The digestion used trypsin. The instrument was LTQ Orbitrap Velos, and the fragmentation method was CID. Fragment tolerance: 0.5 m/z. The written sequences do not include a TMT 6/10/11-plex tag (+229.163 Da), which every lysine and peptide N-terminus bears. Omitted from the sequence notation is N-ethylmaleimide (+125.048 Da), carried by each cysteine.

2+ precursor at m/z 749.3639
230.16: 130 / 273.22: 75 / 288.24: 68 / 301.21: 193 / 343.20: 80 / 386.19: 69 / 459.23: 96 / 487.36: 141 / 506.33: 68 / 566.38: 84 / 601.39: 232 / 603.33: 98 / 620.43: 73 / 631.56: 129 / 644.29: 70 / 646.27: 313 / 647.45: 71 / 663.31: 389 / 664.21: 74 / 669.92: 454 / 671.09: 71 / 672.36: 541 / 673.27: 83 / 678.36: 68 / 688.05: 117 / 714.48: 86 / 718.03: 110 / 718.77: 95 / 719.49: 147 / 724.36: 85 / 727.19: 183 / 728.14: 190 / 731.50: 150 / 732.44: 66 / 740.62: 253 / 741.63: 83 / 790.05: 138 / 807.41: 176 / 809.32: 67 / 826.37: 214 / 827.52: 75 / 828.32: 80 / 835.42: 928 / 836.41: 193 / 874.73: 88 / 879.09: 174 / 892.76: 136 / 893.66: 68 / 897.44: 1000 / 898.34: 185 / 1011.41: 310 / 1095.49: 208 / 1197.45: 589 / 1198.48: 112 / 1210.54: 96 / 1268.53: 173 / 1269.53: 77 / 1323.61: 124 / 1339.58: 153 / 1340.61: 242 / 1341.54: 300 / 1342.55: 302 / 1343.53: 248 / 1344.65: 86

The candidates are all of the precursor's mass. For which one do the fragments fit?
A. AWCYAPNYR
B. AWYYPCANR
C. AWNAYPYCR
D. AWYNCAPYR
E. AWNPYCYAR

The answer is AWNAYPYCR, option C. Tally of matched b and y ions: 7 for A, 7 for B, 14 for C, 6 for D and 8 for E.

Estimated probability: 0.99
Fragment annotation:
* 273.22 = a1
* 301.21 = b1
* 386.19 = y2-NH3
* 459.23 = a2
* 487.36 = b2
* 506.33 = y7++
* 566.38 = y3
* 601.39 = b3
* 644.29 = a4
* 646.27 = y4-NH3
* 647.45 = y4-NH3 isotope
* 663.31 = y4
* 664.21 = y4 isotope
* 672.36 = b4
* 673.27 = b4 isotope
* 740.62 = precursor-H2O++
* 807.41 = a5
* 809.32 = y5-NH3
* 826.37 = y5
* 827.52 = y5 isotope
* 835.42 = b5
* 836.41 = b5 isotope
* 897.44 = y6
* 898.34 = y6 isotope
* 1011.41 = y7
* 1095.49 = b7
* 1197.45 = y8
* 1198.48 = y8 isotope
* 1323.61 = b8